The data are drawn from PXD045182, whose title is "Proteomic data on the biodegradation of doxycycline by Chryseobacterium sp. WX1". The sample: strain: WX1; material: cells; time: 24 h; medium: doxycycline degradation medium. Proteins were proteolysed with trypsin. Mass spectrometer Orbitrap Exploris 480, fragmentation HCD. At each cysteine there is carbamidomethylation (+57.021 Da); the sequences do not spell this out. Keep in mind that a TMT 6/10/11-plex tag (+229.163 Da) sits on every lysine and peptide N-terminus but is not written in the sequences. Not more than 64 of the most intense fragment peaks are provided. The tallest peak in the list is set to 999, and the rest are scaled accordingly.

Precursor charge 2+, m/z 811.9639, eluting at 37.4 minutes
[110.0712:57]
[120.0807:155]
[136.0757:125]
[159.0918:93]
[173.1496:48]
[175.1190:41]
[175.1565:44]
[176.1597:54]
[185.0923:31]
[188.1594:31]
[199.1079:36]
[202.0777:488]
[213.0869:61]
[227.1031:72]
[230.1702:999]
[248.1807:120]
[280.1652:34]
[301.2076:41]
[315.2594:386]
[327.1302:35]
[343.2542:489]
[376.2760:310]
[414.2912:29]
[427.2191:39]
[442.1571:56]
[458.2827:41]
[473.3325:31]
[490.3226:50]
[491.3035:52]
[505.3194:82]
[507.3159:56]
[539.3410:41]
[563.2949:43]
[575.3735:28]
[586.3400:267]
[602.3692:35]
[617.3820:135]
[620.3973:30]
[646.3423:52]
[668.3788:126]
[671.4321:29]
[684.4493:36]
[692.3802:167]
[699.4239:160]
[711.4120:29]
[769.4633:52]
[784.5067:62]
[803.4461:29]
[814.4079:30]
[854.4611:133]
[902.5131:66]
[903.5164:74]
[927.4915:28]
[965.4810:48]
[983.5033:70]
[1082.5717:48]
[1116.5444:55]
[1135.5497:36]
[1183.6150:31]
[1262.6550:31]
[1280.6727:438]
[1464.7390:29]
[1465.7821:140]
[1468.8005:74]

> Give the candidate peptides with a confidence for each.
* IPTVEWYEK (confidence 0.99)

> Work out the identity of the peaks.
376.2760	y1
505.3194	y2
668.3788	y3
854.4611	y4
983.5033	y5
1082.5717	y6
1183.6150	y7
1280.6727	y8
343.2542	b1
769.4633	b5
1262.6550	y8-H2O
315.2594	a1
803.4461	parent-NH3++
427.2191	internal PTVE
136.0757	Y immonium
159.0918	W immonium
230.1702	intact tag

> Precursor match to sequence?
Referenced to the computed m/z of 811.9633, the error is +0.7 ppm.

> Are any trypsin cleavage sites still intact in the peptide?
Zero missed sites.

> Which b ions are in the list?
b1 and b5.